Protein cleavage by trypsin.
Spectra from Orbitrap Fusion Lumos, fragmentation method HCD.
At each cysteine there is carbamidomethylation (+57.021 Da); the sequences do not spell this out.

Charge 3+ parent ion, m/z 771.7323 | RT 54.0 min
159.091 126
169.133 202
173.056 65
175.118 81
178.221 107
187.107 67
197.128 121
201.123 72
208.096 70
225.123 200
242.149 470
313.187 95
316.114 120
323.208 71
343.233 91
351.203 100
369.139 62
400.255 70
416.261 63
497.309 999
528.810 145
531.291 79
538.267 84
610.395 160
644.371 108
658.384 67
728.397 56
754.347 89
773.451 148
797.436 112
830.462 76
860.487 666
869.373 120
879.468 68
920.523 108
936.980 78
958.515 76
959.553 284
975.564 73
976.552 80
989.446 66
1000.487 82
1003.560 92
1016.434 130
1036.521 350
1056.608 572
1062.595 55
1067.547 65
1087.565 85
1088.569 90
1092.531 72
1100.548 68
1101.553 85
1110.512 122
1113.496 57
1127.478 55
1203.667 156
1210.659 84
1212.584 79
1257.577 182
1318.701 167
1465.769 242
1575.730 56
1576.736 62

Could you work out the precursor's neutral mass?
A neutral mass of 2312.175 Da follows from (m/z − 1.00728) × 3.

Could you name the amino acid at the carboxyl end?
The residue is lysine (K).

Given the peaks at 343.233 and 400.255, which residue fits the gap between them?
The interval measures 57.022 and matches glycine (G), residue mass 57.021.

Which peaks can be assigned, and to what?
343.233 (y3 +PVK) | 400.255 (y4 +G) | 497.309 (y5 +P) | 610.395 (y6 +L) | 773.451 (y7 +Y) | 860.487 (y8 +S) | 959.553 (y9 +V) | 1056.608 (y10 +P) | 528.810 (y10^2) | 1203.667 (y11 +F) | 1318.701 (y12 +D) | 1465.769 (y13 +F) | 797.436 (y14^2 +K) | 1036.521 (y18^2) | 1100.548 (y19^2 +Q) | 242.149 (b2 +LQ) | 313.187 (b3 +A) | 1110.512 (b9) | 1257.577 (b10 +F) | 225.123 (b2-NH3) | 169.133 (int. PV-CO) | 187.107 (int. VS) | 197.128 (int. PV) | 316.114 (int. AED) | 351.203 (int. PGPV) | 538.267 (int. KFDF)

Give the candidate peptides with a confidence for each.
LQAEDYKFDFPVSYLPGPVK - 99%

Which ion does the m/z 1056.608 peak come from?
mz=1056.608; ion=y10; description=the last 10 residues (PVSYLPGPVK), charge 1+

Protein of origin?
Sphingomyelin phosphodiesterase 4 (SMPD4, Q9NXE4), residues 139 to 158.

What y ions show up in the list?
y3, y4, y5, y6, y7, y8, y9, y10, y11, y12, y13, y14, y18 and y19.

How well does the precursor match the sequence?
Since the calculated m/z is 771.7316, the error works out to +0.9 ppm.